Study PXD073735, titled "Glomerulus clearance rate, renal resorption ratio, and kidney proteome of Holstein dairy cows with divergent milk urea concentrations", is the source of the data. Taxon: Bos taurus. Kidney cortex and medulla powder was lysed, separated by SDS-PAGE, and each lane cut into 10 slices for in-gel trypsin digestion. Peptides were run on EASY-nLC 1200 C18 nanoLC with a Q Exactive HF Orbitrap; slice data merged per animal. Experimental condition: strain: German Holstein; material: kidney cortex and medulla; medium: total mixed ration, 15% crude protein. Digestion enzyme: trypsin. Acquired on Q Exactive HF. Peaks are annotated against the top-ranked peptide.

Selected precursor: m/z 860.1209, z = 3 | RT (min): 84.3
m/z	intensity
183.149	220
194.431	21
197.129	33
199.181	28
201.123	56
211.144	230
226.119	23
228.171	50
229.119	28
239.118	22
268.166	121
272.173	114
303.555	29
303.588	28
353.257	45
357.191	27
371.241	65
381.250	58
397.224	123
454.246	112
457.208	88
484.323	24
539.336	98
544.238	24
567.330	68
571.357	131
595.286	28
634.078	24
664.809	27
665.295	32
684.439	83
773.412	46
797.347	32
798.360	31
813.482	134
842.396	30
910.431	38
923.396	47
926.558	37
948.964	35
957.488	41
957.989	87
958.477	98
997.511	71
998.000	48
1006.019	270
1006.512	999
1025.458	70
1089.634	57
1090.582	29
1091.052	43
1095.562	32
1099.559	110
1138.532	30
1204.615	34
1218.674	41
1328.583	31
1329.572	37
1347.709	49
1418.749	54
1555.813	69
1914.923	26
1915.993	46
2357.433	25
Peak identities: 272.173 is y2 +PR, 371.241 is y3 +V, 484.323 is y4 +L, 571.357 is y5 +S, 684.439 is y6 +I, 813.482 is y7 +E, 926.558 is y8 +L, 1089.634 is y9 +Y, 1218.674 is y10 +E, 1347.709 is y11 +E, 1418.749 is y12 +A, 1555.813 is y13 +H, 957.989 is y16 2+ +PFN[+0.9840], 1006.512 is y17 2+ +P, 1099.559 is y18 2+ +W, 1204.615 is y20 2+ +PL, 268.166 is b3 +GLP, 381.250 is b4 +L, 567.330 is b5 +W, 997.511 is y17-H2O 2+, 998.000 is y17-NH3 2+, 1091.052 is y18-NH3 2+, 1095.562 is b19-H2O 2+, 353.257 is a4, 539.336 is a5, 183.149 is LP-CO internal, 197.129 is VP internal, 201.123 is IS internal, 211.144 is LP internal, 397.224 is PLW internal, 457.208 is PPFN[+0.9840] internal
ID: GLPLWPPFN[+0.9840]HAEEYLEISLVPR (80%) / GLPLWPPFNHAEEYLEISLVPR isolated at M+1 (10%)
A deamidated peptide is hard to tell from a heavier isotope of the unmodified one.
Protein: Carboxylic ester hydrolase (CES3, F1MI11)
Taxon: Bos taurus
Precursor neutral mass: 2577.341 Da